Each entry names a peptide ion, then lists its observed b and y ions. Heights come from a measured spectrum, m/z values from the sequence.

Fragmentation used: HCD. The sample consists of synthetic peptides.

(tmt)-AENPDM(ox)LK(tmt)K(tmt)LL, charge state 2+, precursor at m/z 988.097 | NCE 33
301.207	40	b1+
430.250	68	b2+
536.897	5	y5++
544.293	100	b3+
602.444	26	y3+
610.414	35	y6++
641.346	10	b4+
687.379	8	b8++
716.454	28	y8++
756.373	89	b5+
773.476	22	y9++
837.997	13	y10++
866.008	52	b9++
922.550	77	b10++
959.702	15	y4+
1072.786	11	y5+
1219.821	22	y6+
1431.901	20	y8+
1545.944	8	y9+

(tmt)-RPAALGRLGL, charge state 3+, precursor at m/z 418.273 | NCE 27
132.102	41	y1+
189.123	58	y2+
193.639	65	b1++
258.169	3	y5++
277.684	14	b3++
302.207	9	y3+
313.203	26	b4++
314.711	29	y6++
350.229	8	y7++
369.745	27	b5++
386.271	23	b1+
398.256	18	b6++
434.274	27	y9++
458.309	5	y4+
476.306	3	b7++
515.330	100	y5+
628.414	55	y6+
699.451	30	y7+
770.488	6	y8+

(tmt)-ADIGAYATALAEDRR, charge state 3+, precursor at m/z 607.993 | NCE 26
166.114	100	y2++
175.119	35	y1+
223.627	39	y3++
288.148	2	y4++
301.207	3	b1+
323.667	4	y5++
331.220	8	y2+
380.209	4	y6++
415.728	3	y7++
416.234	10	b2+
446.247	18	y3+
466.251	5	y8++
501.770	3	y9++
646.327	6	y5+
647.331	3	y12++
657.377	29	b5+
703.873	15	y13++
820.440	11	b6+
824.431	21	b14++
992.525	3	b8+
1063.562	6	b9+
1376.726	5	b12+
1491.753	8	b13+

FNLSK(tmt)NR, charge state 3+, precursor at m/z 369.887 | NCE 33
175.119	27	y1+
262.119	16	b2+
289.162	6	y2+
323.714	13	y3++
367.230	55	y4++
423.772	95	y5++
480.793	100	y6++
733.452	2	y4+

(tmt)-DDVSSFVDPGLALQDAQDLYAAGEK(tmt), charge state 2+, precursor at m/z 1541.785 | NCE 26
345.197	3	b1+
376.276	3	y1+
460.224	4	b2+
559.292	3	b3+
562.340	5	y3+
633.377	3	y4+
646.325	2	b4+
704.414	5	y5+
733.357	1	b5+
867.477	3	y6+
880.425	4	b6+
979.493	13	b7+
980.561	10	y7+
1094.520	100	b8+
1223.647	2	y9+
1248.595	1	b10+
1294.684	13	y10+
1361.679	5	b11+
1409.711	3	y11+
1432.716	4	b12+
1537.770	2	y12+
1545.800	2	b13+
1650.854	3	y13+
1673.858	2	b14+
1721.891	2	y14+
1788.885	4	b15+
1987.981	2	b17+
1989.049	23	y17+

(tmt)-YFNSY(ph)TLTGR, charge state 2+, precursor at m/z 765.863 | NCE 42
175.119	82	y1+
232.140	57	y2+
333.188	39	y3+
393.234	100	b1+
446.272	20	y4+
496.216	2	y8++
540.302	39	b2+
547.320	12	y5+
654.345	41	b3+
741.377	42	b4+
790.349	5	y6+
877.382	16	y7+
984.407	11	b5+
991.424	7	y8+
1085.454	10	b6+
1138.493	14	y9+
1198.538	2	b7+

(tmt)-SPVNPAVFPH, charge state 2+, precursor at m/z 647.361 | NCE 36
156.077	84	y1+
253.130	100	y2+
317.202	18	b1+
400.198	11	y3+
414.255	1	b2+
499.266	1	y4+
513.323	14	b3+
627.366	75	b4+
667.356	1	y6+
724.419	6	b5+
795.456	45	b6+
894.525	38	b7+
1041.593	14	b8+

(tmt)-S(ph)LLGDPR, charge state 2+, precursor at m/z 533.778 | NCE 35
175.119	13	y1+
272.172	100	y2+
397.169	3	b1+
623.337	2	b3+
795.385	14	b5+

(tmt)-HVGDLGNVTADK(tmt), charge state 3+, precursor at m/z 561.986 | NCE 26
281.674	1	y3++
319.677	9	b4++
332.197	6	y4++
367.229	3	b1+
376.219	7	b5++
376.276	18	y1+
381.732	2	y5++
404.729	20	b6++
461.751	100	b7++
466.298	3	b2+
491.303	39	y2+
511.285	42	b8++
523.319	1	b3+
561.809	10	b9++
562.340	74	y3+
597.327	1	b10++
638.346	9	b4+
654.841	1	b11++
663.387	66	y4+
751.430	4	b5+
762.456	5	y5+
808.451	7	b6+
876.499	1	y6+
922.494	12	b7+
933.520	1	y7+
1021.563	4	b8+

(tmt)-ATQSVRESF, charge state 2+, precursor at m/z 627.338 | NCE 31
166.086	33	y1+
253.118	37	y2+
301.207	51	b1+
402.255	25	b2+
436.761	86	b6++
501.283	51	b7++
530.314	45	b3+
538.262	14	y4+
544.799	65	b8++
617.346	100	b4+
637.330	14	y5+
716.414	86	b5+
724.362	25	y6+
852.421	29	y7+
953.469	90	y8+

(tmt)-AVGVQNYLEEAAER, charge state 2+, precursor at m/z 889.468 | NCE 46
175.119	76	y1+
301.207	100	b1+
304.162	6	y2+
375.199	7	y3+
400.276	37	b2+
446.236	29	y4+
457.297	75	b3+
556.366	45	b4+
575.278	16	y5+
661.323	2	y11++
684.424	29	b5+
704.321	5	y6+
798.467	35	b6+
817.405	5	y7+
961.530	8	b7+
980.468	4	y8+
1094.511	2	y9+
1378.660	2	y12+

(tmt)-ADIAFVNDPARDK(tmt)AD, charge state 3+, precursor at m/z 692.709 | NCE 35
301.207	3	b1+
416.234	12	b2+
417.238	3	y5++
501.283	100	y7++
529.318	5	b3+
562.340	4	y3+
600.355	8	b4+
677.367	2	y4+
747.424	7	b5+
757.894	2	b12++
774.404	1	y12++
830.946	3	y13++
846.492	3	b6+
888.460	1	y14++
1001.558	1	y7+
1075.562	14	b8+

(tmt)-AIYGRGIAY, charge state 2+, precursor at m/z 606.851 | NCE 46
182.081	40	y1+
253.118	15	y2+
301.207	93	b1+
395.742	19	b5++
414.291	100	b2+
424.253	7	b6++
480.795	2	b7++
516.314	1	b8++
577.355	47	b3+
579.325	4	y5+
634.376	33	b4+
636.346	18	y6+
799.410	9	y7+
847.499	4	b6+
912.494	7	y8+